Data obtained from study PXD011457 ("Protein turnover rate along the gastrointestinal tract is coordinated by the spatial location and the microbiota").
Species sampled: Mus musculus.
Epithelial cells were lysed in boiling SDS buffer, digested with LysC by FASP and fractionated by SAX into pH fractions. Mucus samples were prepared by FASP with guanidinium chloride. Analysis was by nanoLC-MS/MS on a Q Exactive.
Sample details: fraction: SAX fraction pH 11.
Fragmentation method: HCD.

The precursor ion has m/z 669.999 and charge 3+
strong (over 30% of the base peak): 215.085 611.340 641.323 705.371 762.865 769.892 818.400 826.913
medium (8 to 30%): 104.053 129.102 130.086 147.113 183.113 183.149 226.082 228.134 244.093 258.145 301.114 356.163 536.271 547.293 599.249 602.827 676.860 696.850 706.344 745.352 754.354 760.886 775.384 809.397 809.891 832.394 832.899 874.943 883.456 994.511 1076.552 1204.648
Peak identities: [(147.113, "y1 +K"), (536.271, "y4 +PYE"), (611.340, "y9^2+"), (676.860, "y10^2+ +M"), (705.371, "y11^2+ +G"), (769.892, "y12^2+ +E"), (826.913, "y13^2+ +N"), (883.456, "y14^2+ +L"), (356.163, "b3 +C(pyrocam)VL"), (599.249, "b5 +NE"), (129.102, "y1-H2O"), (130.086, "y1-NH3"), (258.145, "y2-H2O"), (994.511, "y7-NH3"), (1204.648, "y9-NH3"), (602.827, "y9-NH3^2+"), (760.886, "y12-H2O^2+"), (818.400, "y13-NH3^2+"), (874.943, "y14-NH3^2+"), (215.085, "a2"), (226.082, "int NE-H2O"), (228.134, "int LN"), (244.093, "int NE"), (301.114, "int NEG"), (104.053, "imm M")]
Assignment: C(pyrocam)VLNEGMPIYRRPYEK
ID confidence: 75%
Other contenders: none
Observed mass: 2006.975 Da